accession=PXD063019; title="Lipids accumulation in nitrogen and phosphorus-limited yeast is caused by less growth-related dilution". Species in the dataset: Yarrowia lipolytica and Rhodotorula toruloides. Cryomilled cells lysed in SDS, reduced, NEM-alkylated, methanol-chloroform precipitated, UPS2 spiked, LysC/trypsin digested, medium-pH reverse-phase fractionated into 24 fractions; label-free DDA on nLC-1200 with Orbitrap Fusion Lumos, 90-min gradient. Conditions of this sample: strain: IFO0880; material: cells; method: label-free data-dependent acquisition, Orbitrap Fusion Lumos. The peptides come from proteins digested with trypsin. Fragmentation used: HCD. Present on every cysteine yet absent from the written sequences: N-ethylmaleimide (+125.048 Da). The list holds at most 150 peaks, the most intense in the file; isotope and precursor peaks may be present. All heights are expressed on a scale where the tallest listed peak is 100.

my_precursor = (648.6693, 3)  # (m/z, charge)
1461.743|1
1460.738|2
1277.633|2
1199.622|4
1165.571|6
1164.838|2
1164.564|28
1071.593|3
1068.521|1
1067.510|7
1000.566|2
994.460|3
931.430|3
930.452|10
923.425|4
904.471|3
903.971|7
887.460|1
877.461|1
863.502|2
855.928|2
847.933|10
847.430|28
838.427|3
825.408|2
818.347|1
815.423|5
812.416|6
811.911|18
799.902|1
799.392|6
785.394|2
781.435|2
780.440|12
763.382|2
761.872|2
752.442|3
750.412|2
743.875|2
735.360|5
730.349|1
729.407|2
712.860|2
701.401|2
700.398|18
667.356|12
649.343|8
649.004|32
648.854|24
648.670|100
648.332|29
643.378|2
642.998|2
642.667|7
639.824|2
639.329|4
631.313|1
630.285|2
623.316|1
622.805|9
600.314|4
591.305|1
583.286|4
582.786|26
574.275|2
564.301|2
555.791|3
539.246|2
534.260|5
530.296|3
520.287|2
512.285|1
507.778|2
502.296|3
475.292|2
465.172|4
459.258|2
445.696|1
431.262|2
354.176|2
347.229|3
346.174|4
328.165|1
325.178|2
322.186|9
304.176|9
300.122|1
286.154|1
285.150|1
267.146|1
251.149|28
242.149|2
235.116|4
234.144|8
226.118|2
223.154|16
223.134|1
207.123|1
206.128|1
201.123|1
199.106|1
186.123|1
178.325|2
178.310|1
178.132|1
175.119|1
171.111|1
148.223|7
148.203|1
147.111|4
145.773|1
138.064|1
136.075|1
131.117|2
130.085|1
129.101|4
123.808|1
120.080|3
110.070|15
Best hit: HLAPTFLPHDDPQQLSK
Confidence: 99%
Modifications: none
Molecular formula: C88H134N24O26
Calculated mass: 1942.9901 Da
Bonds covered: 15 of 16
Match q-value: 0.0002
Termini: one end was not made by the enzyme
Residues whose order the peaks leave open: P12-Q13
Assigned peaks:
- precursor+++, 648.670
- precursor+++ iso1, 649.004
- y10, 1164.564
- y15++, 847.430
- b2, 251.149
- y10++, 582.786
- y6, 700.398
- y14++, 811.911
- a2, 223.154
- immonium H, 110.070
- b6, 667.356
- b7, 780.440
- y15++ iso1, 847.933
- y8, 930.452
- b3-H2O, 304.176
- b3, 322.186
- b11++, 622.805
- precursor+++ iso2, 649.343
- y2, 234.144
- y16++, 903.971
- precursor-H2O+++, 642.667
- y9, 1067.510
- b14++, 799.392
- y14++ iso1, 812.416
- y10 iso1, 1165.571
- b13++, 735.360
- y7, 815.423
- y9++, 534.260
- PHDD internal, 465.172
- PTF internal, 346.174
- y10++ iso1, 583.286
- y1-H2O, 129.101
- y11++, 639.329
- y1, 147.111
- PH internal, 235.116
- a7, 752.442
- immonium F, 120.080
- y15-H2O++, 838.427
- y16++ iso1, 904.471
- y3, 347.229
- b15++, 855.928
- y6 iso1, 701.401
- y11, 1277.633
- PQ internal, 226.118
- PTFL internal, 459.258
- b9++, 507.778
- QL internal, 242.149
- precursor-H2O+++ iso1, 642.998
- PQQ internal, 354.176
- y13++, 763.382
- b5, 520.287
- b6-H2O++, 325.178
- y12++, 712.860
- y4, 475.292
- y11++ iso1, 639.824
- y10-NH3++, 574.275
- y9 iso1, 1068.521
- LS internal, 201.123
- PTF-H2O internal, 328.165
- y1-NH3, 130.085
- PH-CO internal, 207.123
- PT internal, 199.106
- PT-CO internal, 171.111